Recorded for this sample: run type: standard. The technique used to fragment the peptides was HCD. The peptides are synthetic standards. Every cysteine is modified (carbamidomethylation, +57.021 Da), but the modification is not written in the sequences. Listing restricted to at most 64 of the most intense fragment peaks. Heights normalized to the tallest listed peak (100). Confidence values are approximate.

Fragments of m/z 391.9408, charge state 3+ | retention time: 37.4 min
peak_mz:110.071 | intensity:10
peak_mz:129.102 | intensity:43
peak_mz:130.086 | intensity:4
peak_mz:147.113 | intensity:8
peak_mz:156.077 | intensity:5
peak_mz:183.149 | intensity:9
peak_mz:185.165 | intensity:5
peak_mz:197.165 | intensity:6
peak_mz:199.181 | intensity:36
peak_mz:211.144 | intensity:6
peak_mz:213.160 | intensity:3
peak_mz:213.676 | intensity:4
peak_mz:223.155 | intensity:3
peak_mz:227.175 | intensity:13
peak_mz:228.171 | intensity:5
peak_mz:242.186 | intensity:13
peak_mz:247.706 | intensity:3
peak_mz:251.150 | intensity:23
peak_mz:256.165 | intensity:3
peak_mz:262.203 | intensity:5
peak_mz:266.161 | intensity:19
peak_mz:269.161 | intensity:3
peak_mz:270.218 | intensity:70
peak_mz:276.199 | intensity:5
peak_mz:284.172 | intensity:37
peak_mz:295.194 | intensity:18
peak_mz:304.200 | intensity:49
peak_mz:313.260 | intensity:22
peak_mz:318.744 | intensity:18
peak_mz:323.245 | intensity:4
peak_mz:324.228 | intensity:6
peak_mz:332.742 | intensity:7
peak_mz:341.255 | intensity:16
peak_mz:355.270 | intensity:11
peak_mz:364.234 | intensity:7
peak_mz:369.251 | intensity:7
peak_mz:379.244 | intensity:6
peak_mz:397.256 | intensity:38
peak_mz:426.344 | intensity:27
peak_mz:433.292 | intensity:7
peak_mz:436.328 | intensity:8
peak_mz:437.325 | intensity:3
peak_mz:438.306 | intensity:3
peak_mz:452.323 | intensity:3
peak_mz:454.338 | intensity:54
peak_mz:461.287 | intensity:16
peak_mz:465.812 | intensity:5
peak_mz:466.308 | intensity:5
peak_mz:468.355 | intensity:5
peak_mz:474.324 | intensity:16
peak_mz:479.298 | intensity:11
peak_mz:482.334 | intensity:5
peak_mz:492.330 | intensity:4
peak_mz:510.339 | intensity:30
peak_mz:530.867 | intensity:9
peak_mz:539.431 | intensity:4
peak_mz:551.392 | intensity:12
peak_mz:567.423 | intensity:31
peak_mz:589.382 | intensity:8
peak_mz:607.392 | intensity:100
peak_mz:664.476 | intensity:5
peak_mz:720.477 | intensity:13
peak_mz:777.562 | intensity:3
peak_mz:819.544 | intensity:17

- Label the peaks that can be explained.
  y1 +K (147.113) | y2 +H (284.172) | y3 +L (397.256) | y4 +L (510.339) | y5 +P (607.392) | y5²⁺ (304.200) | y6 +I (720.477) | y7 +V (819.544) | y8²⁺ +K (474.324) | y9²⁺ +L (530.867) | b2 +LL (227.175) | b3 +K (355.270) | b4 +V (454.338) | b5 +I (567.423) | b6 +P (664.476) | b6²⁺ (332.742) | b7 +L (777.562) | y1-H2O (129.102) | y1-NH3 (130.086) | y2-H2O (266.161) | y3-H2O (379.244) | y4-H2O (492.330) | y8-NH3²⁺ (465.812) | b4-H2O (436.328) | b6-NH3²⁺ (324.228) | a2 (199.181) | a4 (426.344) | a5 (539.431) | int(IP-CO) (183.149) | int(VI-CO) (185.165) | int(IP) (211.144) | int(VI) (213.160) | int(LH-CO) (223.155) | int(KV) (228.171) | int(LK) (242.186) | int(LH) (251.150) | int(LKV) (341.255) | int(LLH) (364.234) | int(KVIP) (438.306) | int(PLLH) (461.287) | immonium H (110.071)

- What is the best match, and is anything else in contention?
  LLKVIPLLHK, near certain

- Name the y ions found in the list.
  y1, y2, y3, y4, y5, y6, y7, y8 and y9.

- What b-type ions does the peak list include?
  b2, b3, b4, b5, b6 and b7.

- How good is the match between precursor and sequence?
  The expected m/z is 391.9409, making the error -0.3 ppm.